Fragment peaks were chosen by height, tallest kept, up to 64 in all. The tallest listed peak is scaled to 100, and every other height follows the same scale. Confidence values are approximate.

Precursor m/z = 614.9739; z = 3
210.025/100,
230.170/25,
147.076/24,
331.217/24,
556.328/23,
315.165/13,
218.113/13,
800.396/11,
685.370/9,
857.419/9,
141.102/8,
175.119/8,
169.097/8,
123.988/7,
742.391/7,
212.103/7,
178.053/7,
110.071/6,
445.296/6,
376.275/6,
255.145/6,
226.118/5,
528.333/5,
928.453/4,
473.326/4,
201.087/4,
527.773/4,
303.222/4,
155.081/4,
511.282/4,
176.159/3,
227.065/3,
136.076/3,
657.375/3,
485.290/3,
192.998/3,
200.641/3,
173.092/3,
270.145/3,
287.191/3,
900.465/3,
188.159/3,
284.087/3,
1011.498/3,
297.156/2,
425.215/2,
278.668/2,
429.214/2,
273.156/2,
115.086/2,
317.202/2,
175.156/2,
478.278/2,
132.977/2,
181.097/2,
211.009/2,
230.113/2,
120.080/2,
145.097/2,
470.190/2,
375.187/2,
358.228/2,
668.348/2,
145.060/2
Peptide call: (tmt)-TPQEN(deam)GATAGSGVQPAQ (firm, 99%)
Modifications: a TMT 6/10/11-plex tag on the N-terminus and deamidation on N5; Chemical formula: C73[13C]4H124N21[15N]O30; Mass error: +2.2 ppm; Matched intensity: 43%; Bonds covered: 9 of 16; Species: Homo sapiens; Measured neutral mass: 1841.900 Da; Stretches of unproven order: P2-Q3, T8-Q14
Matched peaks:
210.025/100 unassigned,
230.170/25 whole tag,
147.076/24 y1,
331.217/24 b1,
556.328/23 b3,
315.165/13 y3,
218.113/13 y2,
800.396/11 b5,
685.370/9 b4,
857.419/9 b6,
141.102/8 unassigned,
175.119/8 unassigned,
169.097/8 unassigned,
123.988/7 unassigned,
742.391/7 unassigned,
212.103/7 GAT-18 internal,
178.053/7 unassigned,
110.071/6 unassigned,
445.296/6 unassigned,
376.275/6 unassigned,
255.145/6 unassigned,
226.118/5 unassigned,
528.333/5 a3,
928.453/4 b7,
473.326/4 unassigned,
201.087/4 y2-17,
527.773/4 unassigned,
303.222/4 a1,
155.081/4 unassigned,
511.282/4 unassigned,
176.159/3 unassigned,
227.065/3 unassigned,
136.076/3 unassigned,
657.375/3 a4,
485.290/3 unassigned,
192.998/3 unassigned,
200.641/3 unassigned,
173.092/3 unassigned,
270.145/3 unassigned,
287.191/3 unassigned,
900.465/3 a7,
188.159/3 unassigned,
284.087/3 unassigned,
1011.498/3 b8-18,
297.156/2 y3-18,
425.215/2 y4-18,
278.668/2 unassigned,
429.214/2 unassigned,
273.156/2 unassigned,
115.086/2 unassigned,
317.202/2 unassigned,
175.156/2 unassigned,
478.278/2 unassigned,
132.977/2 unassigned,
181.097/2 unassigned,
211.009/2 unassigned,
230.113/2 GAT internal,
120.080/2 unassigned,
145.097/2 unassigned,
470.190/2 PQEN(deam) internal,
375.187/2 unassigned,
358.228/2 unassigned,
668.348/2 b4-17,
145.060/2 unassigned

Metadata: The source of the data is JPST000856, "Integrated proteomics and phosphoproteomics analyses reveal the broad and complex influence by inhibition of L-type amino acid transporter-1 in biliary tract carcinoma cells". The sample material stems from Homo sapiens. Experimental condition: strain: KKU-213; material: biliary tract cancer cells; extract: whole proteome. The digesting enzyme was trypsin. The mass spectrometer used for acquisition was Q Exactive.